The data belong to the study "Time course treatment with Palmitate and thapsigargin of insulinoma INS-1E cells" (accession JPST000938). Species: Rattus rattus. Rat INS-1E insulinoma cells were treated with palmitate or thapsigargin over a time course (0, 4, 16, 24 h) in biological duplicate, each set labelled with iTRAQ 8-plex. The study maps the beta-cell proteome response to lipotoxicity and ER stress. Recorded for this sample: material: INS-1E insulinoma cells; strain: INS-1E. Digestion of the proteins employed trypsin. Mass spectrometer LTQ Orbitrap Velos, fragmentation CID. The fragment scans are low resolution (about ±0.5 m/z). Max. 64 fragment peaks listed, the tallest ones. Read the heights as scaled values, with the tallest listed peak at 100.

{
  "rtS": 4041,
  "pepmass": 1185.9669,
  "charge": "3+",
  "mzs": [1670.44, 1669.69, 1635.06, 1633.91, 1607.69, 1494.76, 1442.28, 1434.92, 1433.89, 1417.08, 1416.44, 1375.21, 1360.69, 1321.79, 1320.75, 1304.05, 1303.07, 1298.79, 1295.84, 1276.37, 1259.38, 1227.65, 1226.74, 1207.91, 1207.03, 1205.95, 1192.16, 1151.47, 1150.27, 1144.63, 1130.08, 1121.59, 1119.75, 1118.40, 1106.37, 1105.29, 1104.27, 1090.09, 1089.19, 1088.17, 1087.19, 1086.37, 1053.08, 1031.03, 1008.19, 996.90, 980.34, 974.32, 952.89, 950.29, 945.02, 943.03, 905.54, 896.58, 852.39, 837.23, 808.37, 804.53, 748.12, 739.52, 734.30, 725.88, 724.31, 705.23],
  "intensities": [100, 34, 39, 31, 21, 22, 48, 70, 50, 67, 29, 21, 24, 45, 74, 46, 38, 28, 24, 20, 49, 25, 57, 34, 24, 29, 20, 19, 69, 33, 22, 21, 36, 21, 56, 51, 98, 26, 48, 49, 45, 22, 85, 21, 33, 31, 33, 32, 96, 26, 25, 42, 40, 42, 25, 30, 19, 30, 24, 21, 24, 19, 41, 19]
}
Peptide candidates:
#1 [iTRAQ8plex]-FM[Dioxidation]C[Carbamidomethyl]AQLPNPVLDSISIIDTPGILSGEK[iTRAQ8plex]	85%
#2 other	15%
Modified residues: an iTRAQ 8-plex tag on the N-terminus, dioxidation on M2, carbamidomethylation on C3 and an iTRAQ 8-plex tag on K27; Formula: C143[13C]14H259N37[15N]2O49S2; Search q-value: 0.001; Order taken from the database: F1-Q5, L6-N8, P9-V10, D12-S13, S15-I16, D18-T19, P20-G21, S24-K27
Explained peaks: 724.31 [y4]; 808.37 [y13-H2O 2+]; 837.23 [y5]; 896.58 [b13-H2O 2+]; 905.54 [b13 2+]; 950.29 [y6]; 974.32 [b5]; 1053.08 [b16-H2O 2+]; 1118.40 [b17 2+]; 1130.08 [y19 2+]; 1226.74 [b19 2+]; 1304.05 [b21 2+]; 1320.75 [y10]; 1321.79 [y10 isotope]; 1360.69 [b22 2+]; 1417.08 [b23 2+]; 1433.89 [y11]; 1494.76 [b10]; 1607.69 [b11]; 1633.91 [y13]; 1635.06 [y13 isotope]